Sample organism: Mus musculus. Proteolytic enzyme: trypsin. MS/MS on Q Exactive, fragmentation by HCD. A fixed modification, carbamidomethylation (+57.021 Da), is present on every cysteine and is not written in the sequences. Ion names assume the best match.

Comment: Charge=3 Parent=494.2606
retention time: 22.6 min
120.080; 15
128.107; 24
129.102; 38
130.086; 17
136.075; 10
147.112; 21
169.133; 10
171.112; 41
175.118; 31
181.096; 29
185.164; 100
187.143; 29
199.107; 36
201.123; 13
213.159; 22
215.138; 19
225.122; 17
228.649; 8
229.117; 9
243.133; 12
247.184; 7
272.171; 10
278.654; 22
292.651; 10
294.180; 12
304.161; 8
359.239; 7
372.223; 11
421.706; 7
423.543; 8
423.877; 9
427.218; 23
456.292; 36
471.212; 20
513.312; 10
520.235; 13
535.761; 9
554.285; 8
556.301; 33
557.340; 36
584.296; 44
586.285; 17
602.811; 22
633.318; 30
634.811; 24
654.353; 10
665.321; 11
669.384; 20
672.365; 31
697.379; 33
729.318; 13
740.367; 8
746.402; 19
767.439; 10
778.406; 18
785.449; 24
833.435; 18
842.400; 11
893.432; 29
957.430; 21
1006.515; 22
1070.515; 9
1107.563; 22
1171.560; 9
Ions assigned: no ion series assigned
Top hit: unidentified